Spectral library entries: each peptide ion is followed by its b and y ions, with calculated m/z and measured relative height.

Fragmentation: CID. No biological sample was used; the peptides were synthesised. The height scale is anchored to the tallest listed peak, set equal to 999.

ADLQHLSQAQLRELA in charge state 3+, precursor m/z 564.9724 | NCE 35
187.0713	16	b2
203.1390	20	y2
283.1401	1	b5^2
300.1554	9	b3
301.1870	6	y5^2
332.1816	28	y3
365.2163	21	y6^2
383.1981	27	b7^2
400.7349	42	y7^2
428.2140	17	b4
447.2274	147	b8^2
464.7642	30	y8^2
482.7460	146	b9^2
488.2827	160	y4
508.2802	73	y9^2
546.7753	575	b10^2
565.2729	1	b5
601.3668	258	y5
603.3173	193	b11^2
633.3517	35	y11^2
678.3569	36	b6
681.3679	124	b12^2
697.3810	35	y12^2
729.4254	159	y6
745.8892	999	b13^2
753.9230	119	y13^2
765.3890	58	b7
800.4625	78	y7
802.4312	776	b14^2
811.4365	28	y14^2
893.4476	39	b8
928.5211	13	y8
964.4847	34	b9
1015.5531	6	y9
1092.5432	4	b10

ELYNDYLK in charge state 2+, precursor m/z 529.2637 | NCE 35
243.1339	32	b2
260.1969	50	y2
406.1973	5	b3
408.2003	237	y6^2
423.2602	88	y3
464.7424	10	y7^2
520.2402	999	b4
538.2871	134	y4
635.2672	54	b5
652.3301	205	y5
798.3304	39	b6
815.3934	145	y6
911.4146	12	b7
928.4775	2	y7

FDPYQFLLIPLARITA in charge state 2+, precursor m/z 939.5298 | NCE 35
360.1554	9	b3
460.2878	41	y4
484.3186	37	y9^2
523.2188	13	b4
531.3250	23	y5
614.3948	17	y11^2
644.4090	6	y6
651.2773	39	b5
678.4241	9	y12^2
741.4617	999	y7
759.9557	4	y13^2
798.3457	90	b6
808.4822	286	y14^2
844.4822	100	b14^2
854.5458	356	y8
895.0060	148	b15^2
911.4298	120	b7
967.6299	124	y9
1024.5138	198	b8
1080.7140	103	y10
1137.5979	548	b9
1227.7823	26	y11
1234.6506	23	b10
1347.7347	24	b11
1355.8409	14	y12
1418.7719	32	b12

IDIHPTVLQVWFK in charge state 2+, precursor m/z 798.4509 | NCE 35
229.1183	1	b2
294.1812	18	y2
339.1845	1	b6^2
342.2024	4	b3
388.7187	2	b7^2
445.2607	2	b8^2
460.2737	1	y7^2
479.2613	194	b4
480.2605	87	y3
509.2900	4	b9^2
559.3239	33	y9^2
576.3140	12	b5
579.3289	27	y4
627.8533	165	y10^2
651.8639	20	b11^2
677.3617	5	b6
684.3953	560	y11^2
707.3875	38	y5
725.3981	19	b12^2
741.9088	39	y12^2
776.4301	29	b7
820.4716	44	y6
889.5142	21	b8
919.5400	21	y7
1017.5728	29	b9
1020.5877	31	y8
1116.6411	69	b10
1117.6405	999	y9
1254.6993	13	y10
1302.7205	37	b11
1367.7834	2	y11
1449.7889	18	b12
1482.8103	1	y12

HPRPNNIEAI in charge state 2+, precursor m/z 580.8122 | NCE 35
203.1390	26	y2
235.1190	41	b2
301.6615	2	b5^2
332.1816	15	y3
358.6830	32	b6^2
391.2201	21	b3
415.2250	135	b7^2
445.2657	5	y4
463.7563	3	y8^2
479.7463	521	b8^2
488.2728	10	b4
512.2827	108	y9^2
515.2649	999	b9^2
559.3086	12	y5
602.3157	11	b5
673.3515	1	y6
716.3587	41	b6
770.4043	48	y7
829.4427	97	b7
926.5054	40	y8
958.4854	69	b8
1023.5582	140	y9
1029.5225	21	b9

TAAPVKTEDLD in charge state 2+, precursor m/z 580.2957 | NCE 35
173.0921	95	b2
244.1292	360	b3
247.1288	34	y2
341.1819	8	b4
362.1558	17	y3
399.7214	1	b8^2
410.2083	3	y7^2
440.2504	62	b5
457.2349	58	b9^2
458.7347	610	y8^2
491.1984	17	y4
494.2533	849	y9^2
513.7769	654	b10^2
529.7719	7	y10^2
568.3453	29	b6
592.2460	19	y5
669.3930	11	b7
720.3410	66	y6
798.4356	49	b8
819.4094	24	y7
913.4625	159	b9
916.4622	999	y8
987.4993	313	y9
1026.5466	61	b10
1058.5364	2	y10

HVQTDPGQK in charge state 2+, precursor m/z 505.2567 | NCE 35
147.1128	25	y1
215.1264	3	y4^2
237.1346	71	b2
272.6399	11	y5^2
275.1714	6	y2
291.1375	5	b5^2
323.1638	7	y6^2
339.6639	2	b6^2
365.1932	15	b3
387.1931	1	y7^2
429.2456	999	y4
432.2039	16	b8^2
436.7273	19	y8^2
466.2408	56	b4
581.2678	874	b5
645.3203	18	y6
735.3420	10	b7
773.3788	76	y7
863.4006	40	b8
872.4472	19	y8

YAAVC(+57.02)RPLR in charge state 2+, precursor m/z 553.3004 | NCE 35
175.1190	401	y1
235.1077	959	b2
271.1821	30	y4^2
288.2030	42	y2
306.1448	765	b3
351.1974	99	y5^2
361.1761	14	b6^2
385.2558	917	y3
400.7316	147	y6^2
405.2133	116	b4
436.2502	488	y7^2
466.2446	89	b8^2
471.7687	419	y8^2
541.3569	129	y4
565.2439	29	b5
701.3875	233	y5
721.3450	661	b6
800.4559	81	y6
818.3978	35	b7
871.4930	106	y7
931.4818	999	b8
942.5302	28	y8

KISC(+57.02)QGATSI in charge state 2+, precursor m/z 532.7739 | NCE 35
219.1339	382	y2
242.1863	72	b2
309.1574	1	b5^2
320.1816	215	y3
329.2183	92	b3
337.6682	2	b6^2
373.1867	18	b7^2
391.2187	29	y4
423.7105	58	b8^2
448.2402	107	y5
467.2266	340	b9^2
489.2490	157	b4
576.2988	132	y6
617.3076	270	b5
674.3290	58	b6
736.3294	110	y7
745.3661	598	b7
823.3615	199	y8
846.4138	999	b8
933.4459	374	b9
936.4455	8	y9

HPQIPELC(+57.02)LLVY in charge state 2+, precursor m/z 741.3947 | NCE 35
235.1190	3	b2
281.1496	26	y2
351.6821	2	b6^2
363.1775	1	b3
394.2336	17	y3
408.2242	1	b7^2
476.2616	31	b4
488.2395	1	b8^2
507.3177	2	y4
544.7815	63	b9^2
573.3143	3	b5
601.3235	267	b10^2
650.8577	999	b11^2
667.3484	20	y5
702.3569	39	b6
780.4324	30	y6
815.4410	14	b7
909.4750	2	y7
975.4717	7	b8
1006.5278	50	y8
1088.5558	60	b9
1119.6118	2	y9
1201.6398	84	b10
1247.6704	2	y10
1300.7083	4	b11

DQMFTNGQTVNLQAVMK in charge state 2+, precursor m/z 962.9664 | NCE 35
278.1533	33	y2
375.1333	58	b3
377.2217	34	y3
448.2588	8	y4
502.2839	99	y9^2
522.2017	21	b4
566.3132	30	y10^2
576.3174	42	y5
623.2494	11	b5
689.4014	71	y6
702.3692	79	y13^2
737.2923	84	b6
794.3138	675	b7
803.4444	54	y7
841.4236	234	y15^2
902.5128	196	y8
905.4529	999	y16^2
922.3723	349	b8
1003.5605	109	y9
1023.4200	64	b9
1122.4884	59	b10
1131.6190	92	y10
1188.6405	40	y11
1236.5314	112	b11
1302.6835	113	y12
1349.6155	63	b12
1403.7311	20	y13
1477.6740	21	b13
1548.7111	3	b14
1550.7996	44	y14
1647.7795	20	b15
1681.8400	50	y15
1778.8201	90	b16

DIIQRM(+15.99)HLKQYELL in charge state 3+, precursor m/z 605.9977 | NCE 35
229.1183	36	b2
245.1860	62	y2
342.2024	16	b3
374.2286	7	y3
387.2024	7	b6^2
397.2263	3	y6^2
453.7684	4	y7^2
455.7318	57	b7^2
470.2609	12	b4
512.2739	97	b8^2
522.2979	17	y8^2
537.2919	21	y4
576.3214	56	b9^2
626.3621	19	b5
640.3506	51	b10^2
665.3505	12	y5
673.8661	37	y10^2
721.8823	87	b11^2
737.8954	54	y11^2
773.3975	15	b6
786.4036	766	b12^2
793.4454	60	y6
794.4374	155	y12^2
842.9456	999	b13^2
906.5295	15	y7
910.4564	21	b7
1023.5404	35	b8
1043.5884	3	y8
1151.6354	4	b9
1190.6238	1	y9